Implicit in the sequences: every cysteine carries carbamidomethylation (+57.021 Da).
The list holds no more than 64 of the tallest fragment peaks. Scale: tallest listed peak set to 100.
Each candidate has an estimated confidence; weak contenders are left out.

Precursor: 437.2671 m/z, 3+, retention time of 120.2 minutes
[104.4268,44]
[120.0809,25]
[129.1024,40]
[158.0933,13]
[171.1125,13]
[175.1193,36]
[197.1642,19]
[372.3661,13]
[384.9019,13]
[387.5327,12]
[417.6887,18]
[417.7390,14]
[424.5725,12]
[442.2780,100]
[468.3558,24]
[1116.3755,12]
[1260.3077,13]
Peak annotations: 175.1193 y1+, 442.2780 y4+, 468.3558 b4+, 158.0933 y1-NH3+, 171.1125 int GL
Leading candidate: KLILPTSDPGLR
Confidence in the match: 0.90
Lower-ranked matches: none
Modified residues: none | Chemical formula: C59H104N16O17 | Calculated monoisotopic mass: 1308.7765 Da | Precursor mass error: +2.2 ppm | Share of listed intensity explained: 44% | Cleavages seen: 3 of 11 | Source protein: ATP phosphoribosyltransferase (hisG, Q7WDY5) | Residues: 41-52 | Taxon: Bordetella bronchiseptica | Order taken from the database: K1-L4, P5-D8, P9-L11

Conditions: Sample source (organism): Bordetella bronchiseptica. The sample: material: cells; medium: Stainer-Scholte medium. Proteins were digested with trypsin. Data were collected on Q Exactive.